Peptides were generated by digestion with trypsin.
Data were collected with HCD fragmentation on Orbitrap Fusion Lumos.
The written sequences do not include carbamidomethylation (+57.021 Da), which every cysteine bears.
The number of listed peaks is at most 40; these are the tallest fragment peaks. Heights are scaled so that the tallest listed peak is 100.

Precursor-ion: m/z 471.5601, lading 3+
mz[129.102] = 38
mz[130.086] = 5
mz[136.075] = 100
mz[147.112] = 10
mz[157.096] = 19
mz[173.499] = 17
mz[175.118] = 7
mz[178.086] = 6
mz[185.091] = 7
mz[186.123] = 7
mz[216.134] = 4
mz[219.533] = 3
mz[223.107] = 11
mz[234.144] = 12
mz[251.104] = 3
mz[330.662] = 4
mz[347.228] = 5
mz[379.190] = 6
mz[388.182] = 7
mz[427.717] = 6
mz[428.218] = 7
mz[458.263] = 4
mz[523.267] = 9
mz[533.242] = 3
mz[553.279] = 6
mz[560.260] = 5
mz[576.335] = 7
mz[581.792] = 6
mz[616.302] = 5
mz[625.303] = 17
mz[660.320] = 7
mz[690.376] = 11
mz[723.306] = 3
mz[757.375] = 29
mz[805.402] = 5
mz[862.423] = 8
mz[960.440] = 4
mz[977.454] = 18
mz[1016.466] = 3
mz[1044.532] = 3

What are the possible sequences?
YSGKDGN(deam)NTQLSK
Match confidence: 0.95

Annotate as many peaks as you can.
y1-18: 129.102
y1-17: 130.086
Y immonium: 136.075
y1: 147.112
GK internal: 186.123
y2-18: 216.134
a2: 223.107
y2: 234.144
b2: 251.104
y3: 347.228
SGKD internal: 388.182
y4-17: 458.263
b5-18: 533.242
y10(2+): 553.279
y5: 576.335
y11(2+): 581.792
y12-18(2+): 616.302
y12(2+): 625.303
y6: 690.376
y7: 805.402
y8: 862.423
y9: 977.454

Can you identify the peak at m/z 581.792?
m/z: 581.792 | Ion: y11(2+) | Description: the last 11 residues (GKDGNNTQLSK), charge 2+

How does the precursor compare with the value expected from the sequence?
The m/z calculates to 471.5599, so the error is +0.4 ppm.